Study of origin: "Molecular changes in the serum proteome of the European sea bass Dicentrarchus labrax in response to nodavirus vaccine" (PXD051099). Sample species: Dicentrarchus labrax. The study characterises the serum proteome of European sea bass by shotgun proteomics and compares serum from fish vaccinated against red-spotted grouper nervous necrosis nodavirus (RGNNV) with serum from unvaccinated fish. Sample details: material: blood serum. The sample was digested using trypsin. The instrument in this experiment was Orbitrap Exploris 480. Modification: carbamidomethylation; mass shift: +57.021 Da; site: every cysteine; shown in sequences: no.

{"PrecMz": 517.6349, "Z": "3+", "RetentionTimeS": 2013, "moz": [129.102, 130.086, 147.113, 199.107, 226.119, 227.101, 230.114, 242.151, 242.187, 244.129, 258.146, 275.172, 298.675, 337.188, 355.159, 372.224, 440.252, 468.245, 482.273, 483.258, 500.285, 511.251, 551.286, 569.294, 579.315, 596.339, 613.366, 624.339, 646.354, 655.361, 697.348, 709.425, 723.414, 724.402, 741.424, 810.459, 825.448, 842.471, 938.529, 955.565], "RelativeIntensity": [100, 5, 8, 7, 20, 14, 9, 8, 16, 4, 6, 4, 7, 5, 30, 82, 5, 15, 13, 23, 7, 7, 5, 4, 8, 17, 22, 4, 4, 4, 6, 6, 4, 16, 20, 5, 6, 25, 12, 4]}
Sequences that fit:
* LKPEQITQIQPQK: 99%
Modified residues: none
Calculated monoisotopic mass: 1549.8828 Da
Intensity explained: 93%
Cleavages seen: 9 of 12
From protein: Integrin beta (LOC127368572, A0A8P4KS23)
Precursor neutral mass: 1549.883 Da
What each peak is:
129.102 → y1-H2O
130.086 → y1-NH3
147.113 → y1
199.107 → int(PE-CO)
226.119 → int(QP)
227.101 → int(PE)
230.114 → int(TQ)
242.151 → int(QI)
242.187 → b2
258.146 → y2-NH3
275.172 → y2
298.675 → b5²⁺
355.159 → int(PEQ)
372.224 → y3
468.245 → int(PEQI)
482.273 → y4-H2O
483.258 → y4-NH3
500.285 → y4
569.294 → int(PEQIT)
579.315 → b5-NH3
596.339 → b5
613.366 → y5
646.354 → y11-H2O²⁺
655.361 → y11²⁺
697.348 → int(PEQITQ)
709.425 → b6
724.402 → y6-NH3
741.424 → y6
825.448 → y7-NH3
842.471 → y7
938.529 → b8
955.565 → y8